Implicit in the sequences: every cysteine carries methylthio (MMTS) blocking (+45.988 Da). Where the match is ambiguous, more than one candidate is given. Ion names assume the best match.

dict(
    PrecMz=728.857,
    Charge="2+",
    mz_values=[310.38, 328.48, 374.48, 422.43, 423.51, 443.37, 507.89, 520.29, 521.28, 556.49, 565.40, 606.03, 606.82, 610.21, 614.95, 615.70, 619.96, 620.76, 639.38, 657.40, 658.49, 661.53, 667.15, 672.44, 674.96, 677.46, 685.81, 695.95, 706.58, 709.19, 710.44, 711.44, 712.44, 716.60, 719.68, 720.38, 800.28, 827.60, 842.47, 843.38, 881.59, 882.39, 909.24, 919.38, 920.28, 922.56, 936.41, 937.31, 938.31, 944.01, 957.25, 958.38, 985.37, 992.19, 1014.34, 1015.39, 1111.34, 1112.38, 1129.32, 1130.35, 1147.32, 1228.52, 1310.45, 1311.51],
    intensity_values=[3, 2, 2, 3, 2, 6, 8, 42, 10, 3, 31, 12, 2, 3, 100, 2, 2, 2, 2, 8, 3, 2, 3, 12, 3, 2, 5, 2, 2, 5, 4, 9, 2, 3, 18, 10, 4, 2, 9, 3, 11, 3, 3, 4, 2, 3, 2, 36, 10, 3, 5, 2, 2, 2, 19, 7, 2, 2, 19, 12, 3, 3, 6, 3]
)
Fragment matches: 507.89 [y9^2], 520.29 [y4], 521.28 [y4 13C], 565.40 [y10^2], 614.95 [y11^2 or b6], 657.40 [y5], 658.49 [y5 13C], 672.44 [y12^2], 719.68 [parent-18^2], 800.28 [b8], 842.47 [y7], 843.38 [y7 13C], 919.38 [b9-18], 937.31 [b9], 938.31 [b9 13C], 957.25 [y8], 958.38 [y8 13C], 1014.34 [y9], 1015.39 [y9 13C], 1112.38 [y10-17], 1129.32 [y10], 1147.32 [b11], 1228.52 [y11], 1310.45 [b12], 1311.51 [b12 13C]
Proposed peptides:
* IDVN(+0.98)GDNAHPLYK	possible
* IDVNGDN(+0.98)AHPLYK	possible
The peaks do not settle the modification site.
Taxon: Bemisia tabaci
Measured neutral mass: 1455.699 Da

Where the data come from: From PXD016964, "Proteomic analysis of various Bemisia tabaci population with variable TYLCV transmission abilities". The origin of the sample is Bemisia tabaci. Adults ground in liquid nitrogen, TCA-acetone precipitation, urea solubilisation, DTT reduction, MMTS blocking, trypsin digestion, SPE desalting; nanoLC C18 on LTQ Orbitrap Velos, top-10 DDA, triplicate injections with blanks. Conditions of this sample: material: whole adult insects; medium: cotton seedlings. Proteolysis was carried out with trypsin. Instrument | LTQ Orbitrap Velos. Expect fragment mass errors of up to 0.5 m/z.